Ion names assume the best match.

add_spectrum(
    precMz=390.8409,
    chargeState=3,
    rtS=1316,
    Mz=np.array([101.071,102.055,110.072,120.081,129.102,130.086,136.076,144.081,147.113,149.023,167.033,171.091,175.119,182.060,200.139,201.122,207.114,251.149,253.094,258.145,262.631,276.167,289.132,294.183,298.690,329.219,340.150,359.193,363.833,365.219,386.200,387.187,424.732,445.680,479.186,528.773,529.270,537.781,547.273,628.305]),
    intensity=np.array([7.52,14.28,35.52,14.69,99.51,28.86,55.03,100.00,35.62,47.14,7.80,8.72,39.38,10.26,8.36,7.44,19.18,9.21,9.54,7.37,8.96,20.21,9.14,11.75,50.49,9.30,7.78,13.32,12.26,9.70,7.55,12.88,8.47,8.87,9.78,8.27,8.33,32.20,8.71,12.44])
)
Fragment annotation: 147.113 = y1 +K; 294.183 = y2 +F; 365.219 = y3 +A; 200.139 = b2 +AK; 129.102 = y1-H2O; 130.086 = y1-NH3; 120.081 = F immonium
Proposed sequence: AKDDDNM[Oxidation]AFK
Certainty: 90%
Formula: C48H75N13O19S
Calculated mass: 1169.5023 Da
Mass error: -1.2 ppm
Intensity explained: 25%
Bond coverage: 4 of 9
From protein: Monocarboxylate transporter 10 (Slc16a10, Q3U9N9)
Protein's organism: Mus musculus
Neutral mass: 1169.501 Da
Order not shown by the fragments: A1-K2, D3-M7

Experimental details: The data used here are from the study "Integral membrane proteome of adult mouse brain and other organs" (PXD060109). Taxonomy: Mus musculus. Sample details: genotype: wild type; material: intestine; extract: integral membrane fraction (carbonate-extracted); time: adult. Digestion was done with trypsin.